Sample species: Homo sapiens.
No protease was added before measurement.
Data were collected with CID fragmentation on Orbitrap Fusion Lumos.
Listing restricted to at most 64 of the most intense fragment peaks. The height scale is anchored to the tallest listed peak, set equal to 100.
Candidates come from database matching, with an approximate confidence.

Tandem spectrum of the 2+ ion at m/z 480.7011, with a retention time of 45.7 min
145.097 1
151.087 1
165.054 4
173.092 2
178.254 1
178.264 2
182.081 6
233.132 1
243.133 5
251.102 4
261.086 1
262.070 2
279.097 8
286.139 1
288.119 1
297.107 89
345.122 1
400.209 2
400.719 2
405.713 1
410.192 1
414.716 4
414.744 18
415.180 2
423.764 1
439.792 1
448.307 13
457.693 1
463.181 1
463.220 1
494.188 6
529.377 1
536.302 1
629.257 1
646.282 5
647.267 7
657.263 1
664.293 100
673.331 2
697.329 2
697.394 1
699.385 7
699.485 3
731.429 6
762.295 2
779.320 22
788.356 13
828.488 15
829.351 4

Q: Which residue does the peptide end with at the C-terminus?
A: Tyrosine (Y)

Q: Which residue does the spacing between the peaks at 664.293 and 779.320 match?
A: The gap comes to 115.027. The residue that fits is aspartate (D), residue mass 115.027.

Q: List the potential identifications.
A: YSDQGIDY, 98%

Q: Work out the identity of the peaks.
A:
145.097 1 ?
151.087 1 ?
165.054 4 ?
173.092 2 ?
178.254 1 ?
178.264 2 ?
182.081 6 y1
233.132 1 ?
243.133 5 ?
251.102 4 b2
261.086 1 ?
262.070 2 ?
279.097 8 y2-H2O
286.139 1 int. GID
288.119 1 ?
297.107 89 y2
345.122 1 ?
400.209 2 ?
400.719 2 ?
405.713 1 ?
410.192 1 y3
414.716 4 ?
414.744 18 ?
415.180 2 ?
423.764 1 ?
439.792 1 ?
448.307 13 ?
457.693 1 ?
463.181 1 ?
463.220 1 ?
494.188 6 b4
529.377 1 ?
536.302 1 ?
629.257 1 ?
646.282 5 b6-H2O
647.267 7 b6-NH3
657.263 1 ?
664.293 100 b6
673.331 2 ?
697.329 2 ?
697.394 1 ?
699.385 7 ?
699.485 3 ?
731.429 6 ?
762.295 2 b7-NH3
779.320 22 b7
788.356 13 ?
828.488 15 ?
829.351 4 ?
Likely co-fragmented peptide: TADGAHFEL, charge 2, m/z 480.72; its peaks: b2 173.092, b3 288.119, y6 673.331, y7 788.356, b8 829.351